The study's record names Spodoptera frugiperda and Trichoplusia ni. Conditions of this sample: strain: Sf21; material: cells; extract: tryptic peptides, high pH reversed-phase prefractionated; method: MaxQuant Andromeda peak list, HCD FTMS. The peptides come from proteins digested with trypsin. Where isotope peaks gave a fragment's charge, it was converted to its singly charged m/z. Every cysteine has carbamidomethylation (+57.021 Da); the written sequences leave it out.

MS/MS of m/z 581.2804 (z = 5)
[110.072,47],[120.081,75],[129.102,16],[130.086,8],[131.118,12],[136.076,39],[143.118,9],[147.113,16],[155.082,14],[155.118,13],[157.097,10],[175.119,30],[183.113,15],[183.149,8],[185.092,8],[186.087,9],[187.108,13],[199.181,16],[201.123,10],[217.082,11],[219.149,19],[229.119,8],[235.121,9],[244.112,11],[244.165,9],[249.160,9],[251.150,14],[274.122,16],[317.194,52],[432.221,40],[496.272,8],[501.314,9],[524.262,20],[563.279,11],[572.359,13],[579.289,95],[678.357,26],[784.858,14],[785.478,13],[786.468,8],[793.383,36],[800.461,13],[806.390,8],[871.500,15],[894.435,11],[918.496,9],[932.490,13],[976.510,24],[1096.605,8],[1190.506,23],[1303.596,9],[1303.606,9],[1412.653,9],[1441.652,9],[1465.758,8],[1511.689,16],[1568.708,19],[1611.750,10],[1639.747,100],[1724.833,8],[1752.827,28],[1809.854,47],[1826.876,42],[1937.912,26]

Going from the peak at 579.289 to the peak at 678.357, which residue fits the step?
Measured gap 99.068 versus residue mass 99.068: a match to valine (V).

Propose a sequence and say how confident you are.
LCLHPHDMADLHAGALGQATDVFDAAR (confident, 99%)

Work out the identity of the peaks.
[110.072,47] Imm-H,[120.081,75] Imm-F,[129.102,16] ?,[130.086,8] ?,[131.118,12] ?,[136.076,39] ?,[143.118,9] ?,[147.113,16] ?,[155.082,14] ?,[155.118,13] ?,[157.097,10] ?,[175.119,30] y1,[183.113,15] ?,[183.149,8] ?,[185.092,8] ?,[186.087,9] internal-GQ,[187.108,13] ?,[199.181,16] ?,[201.123,10] internal-DL-CO,[217.082,11] internal-TD,[219.149,19] ?,[229.119,8] internal-DL,[235.121,9] internal-HP,[244.112,11] ?,[244.165,9] ?,[249.160,9] ?,[251.150,14] internal-LH,[274.122,16] b2,[317.194,52] y3,[432.221,40] y4,[496.272,8] a4,[501.314,9] ?,[524.262,20] b4,[563.279,11] ?,[572.359,13] ?,[579.289,95] y5,[678.357,26] y6,[784.858,14] b14(2+),[785.478,13] ?,[786.468,8] ?,[793.383,36] y7,[800.461,13] ?,[806.390,8] ?,[871.500,15] ?,[894.435,11] y8,[918.496,9] ?,[932.490,13] ?,[976.510,24] ?,[1096.605,8] ?,[1190.506,23] b10,[1303.596,9] b11,[1303.606,9] ?,[1412.653,9] ?,[1441.652,9] ?,[1465.758,8] ?,[1511.689,16] b13,[1568.708,19] b14,[1611.750,10] a15,[1639.747,100] b15,[1724.833,8] a16,[1752.827,28] b16,[1809.854,47] b17,[1826.876,42] ?,[1937.912,26] b18

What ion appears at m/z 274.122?
m/z: 274.122 | Ion: b2 | Description: the first 2 residues (LC), charge 1+

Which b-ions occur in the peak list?
b2, b4, b10, b11, b13, b14, b15, b16, b17 and b18.

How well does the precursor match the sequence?
The m/z calculates to 581.2803, so the error is +0.2 ppm.

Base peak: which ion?
The peak at m/z 1639.747 is assigned to b15, which represents the first 15 residues (LCLHPHDMADLHAGA), charge 1+.